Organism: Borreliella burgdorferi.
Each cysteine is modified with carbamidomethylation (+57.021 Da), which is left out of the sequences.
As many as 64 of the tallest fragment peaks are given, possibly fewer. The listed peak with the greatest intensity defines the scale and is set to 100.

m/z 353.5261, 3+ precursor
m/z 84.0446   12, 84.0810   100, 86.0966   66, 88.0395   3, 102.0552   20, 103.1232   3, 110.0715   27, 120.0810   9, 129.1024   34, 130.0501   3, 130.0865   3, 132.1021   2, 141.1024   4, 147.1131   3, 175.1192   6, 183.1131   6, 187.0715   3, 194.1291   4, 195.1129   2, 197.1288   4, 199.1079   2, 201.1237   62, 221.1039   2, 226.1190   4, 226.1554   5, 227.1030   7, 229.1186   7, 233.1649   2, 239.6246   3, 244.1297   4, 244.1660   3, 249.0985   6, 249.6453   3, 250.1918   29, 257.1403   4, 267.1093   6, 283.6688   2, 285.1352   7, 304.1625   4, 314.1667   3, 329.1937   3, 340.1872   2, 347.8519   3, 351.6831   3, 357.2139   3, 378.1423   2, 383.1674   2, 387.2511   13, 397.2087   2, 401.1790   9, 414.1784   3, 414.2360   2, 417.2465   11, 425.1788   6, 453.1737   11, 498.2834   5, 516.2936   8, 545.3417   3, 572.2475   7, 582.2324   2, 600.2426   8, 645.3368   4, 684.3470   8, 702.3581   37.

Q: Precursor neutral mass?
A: 1057.556 Da. Working: subtract the proton mass 1.00728 from the m/z, then multiply by 3.

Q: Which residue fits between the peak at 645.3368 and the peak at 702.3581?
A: A difference of 57.0213 is observed; it matches glycine (G), residue mass 57.0215.

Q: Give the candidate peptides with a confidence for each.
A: KN(+0.98)LGFHVN(+0.98)K (confidence 99%)

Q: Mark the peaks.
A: 147.1131 -> y1 | 645.3368 -> y5 | 702.3581 -> y6 | 351.6831 -> y6 2+ | 244.1297 -> b2 | 357.2139 -> b3 | 414.2360 -> b4 | 129.1024 -> y1-H2O | 130.0865 -> y1-NH3 | 226.1190 -> b2-H2O | 227.1030 -> b2-NH3 | 340.1872 -> b3-NH3 | 397.2087 -> b4-NH3 | 199.1079 -> b4-NH3 2+ | 347.8519 -> precursor-NH3 3+ | 84.0810 -> immonium K-NH3 | 86.0966 -> immonium L/I | 110.0715 -> immonium H | 120.0810 -> immonium F

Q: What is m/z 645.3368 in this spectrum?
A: Peak m/z 645.3368 -> y5: the last 5 residues (FHVNK), charge 1+.

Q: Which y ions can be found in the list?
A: y1, y5 and y6.

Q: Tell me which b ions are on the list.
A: b2, b3 and b4.

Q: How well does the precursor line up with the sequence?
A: A theoretical m/z of 353.5258 puts the error at +0.8 ppm.